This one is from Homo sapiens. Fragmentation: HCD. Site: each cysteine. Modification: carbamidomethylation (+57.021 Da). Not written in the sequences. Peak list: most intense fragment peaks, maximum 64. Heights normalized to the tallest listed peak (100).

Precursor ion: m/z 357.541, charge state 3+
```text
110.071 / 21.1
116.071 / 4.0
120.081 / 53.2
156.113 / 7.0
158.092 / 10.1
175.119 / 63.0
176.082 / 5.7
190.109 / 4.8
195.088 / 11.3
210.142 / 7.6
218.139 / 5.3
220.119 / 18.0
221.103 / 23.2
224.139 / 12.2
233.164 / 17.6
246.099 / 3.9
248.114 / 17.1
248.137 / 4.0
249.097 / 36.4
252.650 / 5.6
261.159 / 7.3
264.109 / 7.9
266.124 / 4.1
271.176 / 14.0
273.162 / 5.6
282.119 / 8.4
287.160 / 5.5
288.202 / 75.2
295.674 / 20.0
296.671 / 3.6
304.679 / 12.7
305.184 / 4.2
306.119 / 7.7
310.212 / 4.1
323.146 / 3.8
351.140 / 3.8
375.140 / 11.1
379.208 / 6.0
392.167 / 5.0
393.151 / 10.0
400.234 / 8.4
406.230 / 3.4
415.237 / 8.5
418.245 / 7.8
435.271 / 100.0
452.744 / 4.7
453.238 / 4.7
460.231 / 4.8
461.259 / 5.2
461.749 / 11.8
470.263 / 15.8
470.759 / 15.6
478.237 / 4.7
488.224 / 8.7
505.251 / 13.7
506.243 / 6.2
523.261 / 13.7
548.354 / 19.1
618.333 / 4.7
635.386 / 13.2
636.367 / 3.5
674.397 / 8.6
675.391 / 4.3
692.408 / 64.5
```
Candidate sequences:
* LQHGSLFLR	99%
Mods: none | Elemental formula: C49H79N15O12 | Monoisotopic mass: 1069.6033 Da | Protein's organism: Homo sapiens | Observed mass: 1069.601 Da | Residues whose order the peaks leave open: L1-Q2
Peak annotations: 175.119: y(1) +R; 288.202: y(2) +L; 435.271: y(3) +F; 218.139: y(3)^2; 548.354: y(4) +L; 635.386: y(5) +S; 692.408: y(6) +G; 415.237: y(7)^2 +H; 379.208: b(3) +LQH; 190.109: b(3)^2; 523.261: b(5) +GS; 158.092: y(1)-NH3; 271.176: y(2)-NH3; 418.245: y(3)-NH3; 674.397: y(6)-H2O; 406.230: y(7)-H2O^2; 470.263: y(8)-H2O^2; 224.139: b(2)-H2O; 505.251: b(5)-H2O; 618.333: b(6)-H2O; 195.088: internal-HG; 233.164: internal-LF-CO; 261.159: internal-LF; 264.109: internal-HGS-H2O; 266.124: internal-QH; 282.119: internal-HGS; 323.146: internal-QHG; 110.071: Imm-H; 120.081: Imm-F